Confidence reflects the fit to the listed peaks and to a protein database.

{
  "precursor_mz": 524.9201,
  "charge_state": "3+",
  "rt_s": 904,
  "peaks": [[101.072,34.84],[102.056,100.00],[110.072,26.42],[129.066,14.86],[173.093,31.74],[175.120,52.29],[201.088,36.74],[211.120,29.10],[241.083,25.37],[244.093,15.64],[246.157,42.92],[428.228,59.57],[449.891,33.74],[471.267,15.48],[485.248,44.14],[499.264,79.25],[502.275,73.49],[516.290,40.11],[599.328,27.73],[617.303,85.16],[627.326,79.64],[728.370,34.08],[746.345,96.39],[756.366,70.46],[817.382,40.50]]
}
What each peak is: {"y1": 175.120, "y2": 246.157, "y4": 502.275, "y5": 617.303, "y6": 746.345, "y7": 817.382, "b4": 428.228, "b5": 499.264, "b6": 627.326, "b7": 756.366, "y4-NH3": 485.248, "b2-NH3": 211.120, "a5": 471.267, "a6": 599.328, "a7": 728.370, "int(AE-CO)": 173.093, "int(AE)": 201.088, "int(DQ)": 244.093, "imm. Q": 101.072, "imm. E": 102.056}
Leading candidate: ARAEAQEAEDQQAR
Match confidence: very high
Formula: C61H101N23O26 | Monoisotopic mass: 1571.7288 Da | Mass error: +6.1 ppm | Intensity explained: 88% | Bond coverage: 9 of 13 | Species: Equus caballus | Residues whose order the peaks leave open: A1-E4

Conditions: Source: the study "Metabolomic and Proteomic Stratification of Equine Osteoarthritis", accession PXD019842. This sample is of Equus caballus origin. Digest: trypsin. MS used: Q Exactive.